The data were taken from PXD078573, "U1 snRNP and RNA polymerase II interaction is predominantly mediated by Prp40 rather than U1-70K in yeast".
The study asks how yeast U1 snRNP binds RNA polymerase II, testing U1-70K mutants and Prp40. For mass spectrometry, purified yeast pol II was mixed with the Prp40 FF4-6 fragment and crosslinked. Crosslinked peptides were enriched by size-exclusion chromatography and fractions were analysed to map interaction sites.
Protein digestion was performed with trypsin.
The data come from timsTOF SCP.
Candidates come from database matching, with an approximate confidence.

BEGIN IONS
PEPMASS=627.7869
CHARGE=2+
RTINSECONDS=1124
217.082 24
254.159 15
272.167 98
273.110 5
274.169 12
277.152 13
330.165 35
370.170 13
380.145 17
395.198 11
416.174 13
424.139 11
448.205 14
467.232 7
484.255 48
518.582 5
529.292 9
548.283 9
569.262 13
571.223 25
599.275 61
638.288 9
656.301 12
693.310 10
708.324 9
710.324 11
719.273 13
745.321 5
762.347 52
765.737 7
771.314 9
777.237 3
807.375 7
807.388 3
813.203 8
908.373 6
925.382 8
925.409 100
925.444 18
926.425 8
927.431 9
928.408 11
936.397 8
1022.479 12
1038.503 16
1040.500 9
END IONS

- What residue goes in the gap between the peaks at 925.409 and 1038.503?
  For a gap of 113.094, the match is leucine or isoleucine (L/I), with residue mass 113.084.

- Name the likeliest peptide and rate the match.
  SEIYYDPDPR - 0.99

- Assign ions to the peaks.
  272.167 -> y2, 484.255 -> y4, 599.275 -> y5, 762.347 -> y6, 925.409 -> y7, 1038.503 -> y8, 217.082 -> b2, 330.165 -> b3, 656.301 -> b5, 771.314 -> b6, 370.170 -> y3-NH3, 467.232 -> y4-NH3, 745.321 -> y6-NH3, 908.373 -> y7-NH3, 638.288 -> b5-H2O, 569.262 -> internal EIYY

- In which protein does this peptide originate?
  DNA-directed RNA polymerase II subunit RPB1 (RPO21, P04050), residues 1150 to 1159.